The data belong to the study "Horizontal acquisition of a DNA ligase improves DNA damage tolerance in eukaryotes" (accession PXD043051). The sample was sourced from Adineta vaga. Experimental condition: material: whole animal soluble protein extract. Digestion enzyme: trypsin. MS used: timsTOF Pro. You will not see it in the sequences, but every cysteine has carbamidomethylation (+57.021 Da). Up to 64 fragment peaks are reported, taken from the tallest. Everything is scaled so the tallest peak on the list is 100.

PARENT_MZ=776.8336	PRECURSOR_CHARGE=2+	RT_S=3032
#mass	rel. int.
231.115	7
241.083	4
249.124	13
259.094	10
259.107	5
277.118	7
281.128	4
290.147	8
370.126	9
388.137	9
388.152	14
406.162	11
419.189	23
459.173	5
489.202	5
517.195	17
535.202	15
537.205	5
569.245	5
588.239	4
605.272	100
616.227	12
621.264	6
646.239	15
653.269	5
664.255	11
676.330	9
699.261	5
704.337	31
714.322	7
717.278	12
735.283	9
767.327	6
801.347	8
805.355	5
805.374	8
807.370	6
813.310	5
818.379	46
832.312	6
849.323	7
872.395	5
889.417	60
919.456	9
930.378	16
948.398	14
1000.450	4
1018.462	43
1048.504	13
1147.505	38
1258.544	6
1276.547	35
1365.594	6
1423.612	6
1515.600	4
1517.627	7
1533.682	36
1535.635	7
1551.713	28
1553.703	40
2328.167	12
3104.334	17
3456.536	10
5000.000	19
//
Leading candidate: EFEEEANVWEDR
Match probability: 0.99
Formula: C67H93N17O26
Neutral mass: 1551.653 Da
Residues whose order the peaks leave open: D11-R12
Fragment ions: {"241.083": "int EE-H2O", "249.124": "a2+", "259.094": "int EE", "259.107": "b2-H2O+", "277.118": "b2+", "290.147": "y2+", "370.126": "int EEE-H2O", "388.137": "int EEE", "388.152": "b3-H2O+", "406.162": "b3+", "419.189": "y3+", "459.173": "int EEEA", "517.195": "b4-H2O+", "535.202": "b4+", "588.239": "y4-NH3+", "605.272": "y4+", "646.239": "b5-H2O+", "664.255": "b5+", "704.337": "y5+", "717.278": "b6-H2O+", "735.283": "b6+", "801.347": "y6-NH3+", "818.379": "y6+", "849.323": "b7+", "872.395": "y7-NH3+", "889.417": "y7+", "930.378": "b8-H2O+", "948.398": "b8+", "1000.450": "y8-H2O+", "1018.462": "y8+", "1147.505": "y9+", "1258.544": "y10-H2O+", "1276.547": "y10+", "1423.612": "y11+"}